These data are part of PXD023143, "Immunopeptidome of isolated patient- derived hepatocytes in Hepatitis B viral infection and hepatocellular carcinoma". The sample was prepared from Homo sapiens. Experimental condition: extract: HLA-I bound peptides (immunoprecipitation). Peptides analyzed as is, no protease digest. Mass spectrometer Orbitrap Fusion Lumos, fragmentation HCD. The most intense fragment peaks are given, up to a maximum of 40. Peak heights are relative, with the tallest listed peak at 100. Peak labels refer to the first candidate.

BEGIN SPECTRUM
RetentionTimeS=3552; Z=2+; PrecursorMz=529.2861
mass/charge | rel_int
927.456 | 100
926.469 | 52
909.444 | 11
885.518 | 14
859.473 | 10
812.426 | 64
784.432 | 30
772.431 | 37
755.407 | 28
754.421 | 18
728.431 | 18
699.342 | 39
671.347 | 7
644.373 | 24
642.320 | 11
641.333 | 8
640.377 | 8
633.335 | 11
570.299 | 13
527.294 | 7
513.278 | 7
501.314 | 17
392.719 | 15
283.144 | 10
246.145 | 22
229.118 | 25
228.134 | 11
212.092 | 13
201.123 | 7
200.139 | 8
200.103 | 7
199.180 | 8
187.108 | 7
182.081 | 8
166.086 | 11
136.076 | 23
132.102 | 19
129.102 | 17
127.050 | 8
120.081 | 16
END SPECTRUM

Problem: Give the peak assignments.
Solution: y1 +L (132.102) | y2 +N (246.145) | y5 +REL (644.373) | y6 +Q (772.431) | y7 +L (885.518) | b5 (570.299) | b6 +E (699.342) | b7 +L (812.426) | b8 +N (926.469) | y2-H2O (228.134) | y2-NH3 (229.118) | y6-H2O (754.421) | y6-NH3 (755.407) | b8-NH3 (909.444) | a6 (671.347) | a7 (784.432) | int DLQR (513.278) | int LQRE (527.294)

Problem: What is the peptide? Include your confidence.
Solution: GDLQRELNL (confidence 99%)

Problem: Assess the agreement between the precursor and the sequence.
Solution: Calculation gives m/z 529.2855, hence an error of +1.2 ppm.